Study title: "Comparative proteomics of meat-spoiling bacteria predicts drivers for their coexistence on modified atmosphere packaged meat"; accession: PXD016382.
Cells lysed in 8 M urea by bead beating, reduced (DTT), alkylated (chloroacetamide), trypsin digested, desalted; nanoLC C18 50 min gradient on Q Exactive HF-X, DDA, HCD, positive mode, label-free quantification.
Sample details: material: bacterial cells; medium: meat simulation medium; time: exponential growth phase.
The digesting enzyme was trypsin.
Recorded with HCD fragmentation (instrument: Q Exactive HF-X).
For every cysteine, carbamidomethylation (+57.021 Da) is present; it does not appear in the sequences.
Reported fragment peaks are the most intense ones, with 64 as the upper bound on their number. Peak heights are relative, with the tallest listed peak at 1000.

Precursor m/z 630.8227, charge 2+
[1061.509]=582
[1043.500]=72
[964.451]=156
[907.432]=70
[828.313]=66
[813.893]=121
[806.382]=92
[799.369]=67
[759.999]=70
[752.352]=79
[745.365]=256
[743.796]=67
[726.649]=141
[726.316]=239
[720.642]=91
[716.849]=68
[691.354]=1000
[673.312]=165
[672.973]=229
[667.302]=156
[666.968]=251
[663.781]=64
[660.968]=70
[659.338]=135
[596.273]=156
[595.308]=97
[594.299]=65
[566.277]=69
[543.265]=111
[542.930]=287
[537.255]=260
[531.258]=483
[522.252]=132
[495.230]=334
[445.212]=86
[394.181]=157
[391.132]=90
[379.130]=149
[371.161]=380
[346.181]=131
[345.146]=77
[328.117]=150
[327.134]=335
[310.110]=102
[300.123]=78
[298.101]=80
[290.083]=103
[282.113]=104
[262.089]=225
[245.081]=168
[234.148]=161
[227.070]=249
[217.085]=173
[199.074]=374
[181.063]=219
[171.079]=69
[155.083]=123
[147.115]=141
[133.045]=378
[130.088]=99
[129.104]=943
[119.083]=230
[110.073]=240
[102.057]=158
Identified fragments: y(1)-H2O = 129.10 | y(1)-NH3 = 130.09 | Imm-C(cam) = 133.05 | y(1) = 147.12 | y(2) = 234.15 | y(6)^2 = 346.18 | internal PGTD = 371.16 | y(3) = 394.18 | y(8)-H2O^2 = 445.21 | y(4) = 495.23 | y(10)-H2O^2 = 522.25 | y(10)^2 = 531.26 | y(5) = 594.30 | y(11)^2 = 595.31 | y(6) = 691.35 | y(7) = 806.38 | y(8) = 907.43 | y(9) = 964.45 | y(10)-H2O = 1043.50 | y(10) = 1061.51
Proposed peptide: AKPGTDPVTCSK (0.99)
Modifications: only the fixed ones
Molecular formula: C52H89N15O19S
Monoisotopic mass: 1259.6180 Da
Error: +10.2 ppm
Protein match: Chaperone protein DnaJ (dnaJ, A0AAW9K179)
Location: 162-173
Taxon: Carnobacterium maltaromaticum
Precursor neutral mass: 1259.631 Da
Residues the ladder does not order: none